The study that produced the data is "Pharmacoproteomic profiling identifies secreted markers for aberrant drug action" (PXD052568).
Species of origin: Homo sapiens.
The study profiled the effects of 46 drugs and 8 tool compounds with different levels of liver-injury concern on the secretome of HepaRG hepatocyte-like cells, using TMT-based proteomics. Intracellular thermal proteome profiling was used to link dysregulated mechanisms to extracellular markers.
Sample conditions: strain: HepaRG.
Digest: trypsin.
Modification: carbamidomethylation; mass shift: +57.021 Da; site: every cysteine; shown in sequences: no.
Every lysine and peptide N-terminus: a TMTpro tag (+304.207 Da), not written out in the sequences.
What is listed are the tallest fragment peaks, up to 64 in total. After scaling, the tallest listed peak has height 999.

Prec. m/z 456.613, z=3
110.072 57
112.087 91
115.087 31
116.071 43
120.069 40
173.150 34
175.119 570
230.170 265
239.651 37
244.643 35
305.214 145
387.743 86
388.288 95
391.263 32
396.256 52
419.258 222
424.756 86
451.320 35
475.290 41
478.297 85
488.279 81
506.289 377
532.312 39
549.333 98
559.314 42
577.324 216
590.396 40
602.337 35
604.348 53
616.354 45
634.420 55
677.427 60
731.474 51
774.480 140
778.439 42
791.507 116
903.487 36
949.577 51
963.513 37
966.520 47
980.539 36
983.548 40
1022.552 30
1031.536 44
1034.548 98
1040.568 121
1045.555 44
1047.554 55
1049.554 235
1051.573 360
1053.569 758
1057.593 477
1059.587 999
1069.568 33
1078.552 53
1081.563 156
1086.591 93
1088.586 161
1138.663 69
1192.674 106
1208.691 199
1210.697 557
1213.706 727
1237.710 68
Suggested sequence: NSAPSKR
Assignment confidence: 95%
Lower-ranked matches: n/a
Mods: only the fixed ones
Calculated monoisotopic mass: 1366.8178 Da
Intensity explained: 27%
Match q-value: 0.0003
Assignments:
- 112.087: immonium R-NH3
- 175.119: y1
- 305.214: cleaved tag
- 387.743: y4-NH3++
- 391.263: a1
- 396.256: y4++
- 419.258: b1
- 475.290: y6++
- 478.297: a2
- 488.279: b2-H2O
- 506.289: b2
- 549.333: a3
- 559.314: b3-H2O
- 577.324: b3
- 590.396: y2-NH3
- 677.427: y3-NH3
- 774.480: y4-NH3
- 791.507: y4
- 949.577: y6